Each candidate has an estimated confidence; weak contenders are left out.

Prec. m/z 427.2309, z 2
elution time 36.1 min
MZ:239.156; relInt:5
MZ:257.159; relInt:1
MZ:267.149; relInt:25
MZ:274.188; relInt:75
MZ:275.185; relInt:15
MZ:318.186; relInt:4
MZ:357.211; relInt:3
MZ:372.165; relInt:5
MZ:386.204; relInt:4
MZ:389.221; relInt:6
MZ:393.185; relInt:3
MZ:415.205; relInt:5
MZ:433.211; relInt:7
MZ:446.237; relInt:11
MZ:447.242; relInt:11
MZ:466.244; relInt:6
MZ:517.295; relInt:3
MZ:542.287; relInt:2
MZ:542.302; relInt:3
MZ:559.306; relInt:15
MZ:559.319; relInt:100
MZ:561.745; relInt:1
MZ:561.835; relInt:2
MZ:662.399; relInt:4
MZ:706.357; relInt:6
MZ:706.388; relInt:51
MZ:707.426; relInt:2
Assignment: FFLGDVR
P(correct): 99%
Calculated mass: 852.4494 Da | Precursor mass error: -2.5 ppm | Matched intensity: 75% | Bond coverage: 4 of 6 | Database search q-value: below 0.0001 | Source protein: UDP-N-acetylglucosamine 4,6-dehydratase (CCNA_00233, A0A0H3C4S3) | Protein positions: 73-79 | Organism: Caulobacter vibrioides | Observed mass: 852.447 Da
Annotation:
- 257.159: y2-NH3
- 267.149: a2
- 274.188: y2
- 433.211: FLGD internal
- 446.237: y4
- 447.242: b4-H2O
- 559.319: y5
- 706.388: y6

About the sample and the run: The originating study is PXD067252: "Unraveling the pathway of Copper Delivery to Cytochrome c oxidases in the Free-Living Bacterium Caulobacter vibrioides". The origin of the sample is Caulobacter vibrioides NA1000. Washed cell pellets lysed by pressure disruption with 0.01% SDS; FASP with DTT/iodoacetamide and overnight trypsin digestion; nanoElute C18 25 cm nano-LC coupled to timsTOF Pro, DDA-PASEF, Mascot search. Sample details: strain: NA1000; material: whole cells. Protease used: trypsin. Acquisition instrument: timsTOF Pro.